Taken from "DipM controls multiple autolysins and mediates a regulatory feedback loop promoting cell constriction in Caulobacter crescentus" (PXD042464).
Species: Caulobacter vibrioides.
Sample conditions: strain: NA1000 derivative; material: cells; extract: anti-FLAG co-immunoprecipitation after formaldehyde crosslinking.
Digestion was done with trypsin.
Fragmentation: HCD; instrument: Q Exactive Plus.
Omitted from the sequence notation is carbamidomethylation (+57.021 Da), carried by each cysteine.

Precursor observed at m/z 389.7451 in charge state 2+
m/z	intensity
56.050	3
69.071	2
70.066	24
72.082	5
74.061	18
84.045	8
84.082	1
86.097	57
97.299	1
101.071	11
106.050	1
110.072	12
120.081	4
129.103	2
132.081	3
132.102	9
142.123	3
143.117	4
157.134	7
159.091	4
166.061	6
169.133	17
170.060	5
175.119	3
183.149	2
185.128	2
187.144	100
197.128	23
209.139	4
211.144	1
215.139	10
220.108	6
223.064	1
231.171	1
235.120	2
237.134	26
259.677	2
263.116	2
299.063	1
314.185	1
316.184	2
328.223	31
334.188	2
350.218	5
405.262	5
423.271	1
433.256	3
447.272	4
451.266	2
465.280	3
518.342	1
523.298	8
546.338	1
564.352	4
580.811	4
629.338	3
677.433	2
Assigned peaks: 132.102 -> y1 | 231.171 -> y2 | 328.223 -> y3 | 465.280 -> y4 | 564.352 -> y5 | 677.433 -> y6 | 215.139 -> b2 | 451.266 -> b4 | 447.272 -> y4-H2O | 197.128 -> b2-H2O | 433.256 -> b4-H2O | 74.061 -> a1 | 187.144 -> a2 | 423.271 -> a4 | 209.139 -> int VH-CO | 235.120 -> int HP | 237.134 -> int VH | 334.188 -> int VHP | 350.218 -> int IVH | 70.066 -> imm P | 72.082 -> imm V | 86.097 -> imm L/I | 110.072 -> imm H
ID: TIVHPVL
Confidence in the match: 99%
Mods: none
Molecular formula: C37H63N9O9
Error: +1.0 ppm
Explained intensity: 73%
Cleavages seen: 6 of 6
From protein: Small ribosomal subunit protein uS17 (rpsQ, B8H4E3)
Position in protein: 26-32
Organism: Caulobacter vibrioides
Order not shown by the fragments: none